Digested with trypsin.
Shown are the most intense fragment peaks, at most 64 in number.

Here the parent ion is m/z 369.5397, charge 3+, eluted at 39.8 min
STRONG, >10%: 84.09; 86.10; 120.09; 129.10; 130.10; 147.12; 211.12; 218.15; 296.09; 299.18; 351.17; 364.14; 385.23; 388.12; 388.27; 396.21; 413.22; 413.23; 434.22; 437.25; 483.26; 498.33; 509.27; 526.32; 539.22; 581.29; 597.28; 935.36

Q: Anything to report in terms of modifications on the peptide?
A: No, nothing to report.

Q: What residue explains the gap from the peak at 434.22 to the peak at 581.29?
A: The interval measures 147.07 and matches phenylalanine (F), residue mass 147.07.

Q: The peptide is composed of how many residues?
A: Number of residues: 10.

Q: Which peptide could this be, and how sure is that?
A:
1. RAANLFTDAK (99%)

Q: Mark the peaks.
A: [(413.23, "b(4)"), (218.15, "y(2)"), (526.32, "b(5)"), (299.18, "b(3)"), (129.10, "y(1)-H2O"), (211.12, "b(2)-NH3"), (434.22, "y(4)"), (581.29, "y(5)")]

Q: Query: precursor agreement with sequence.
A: The theoretical m/z is 369.5366, which gives an error of +8.4 ppm.

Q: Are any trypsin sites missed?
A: Yes, 1; the enzyme did not cut after R1.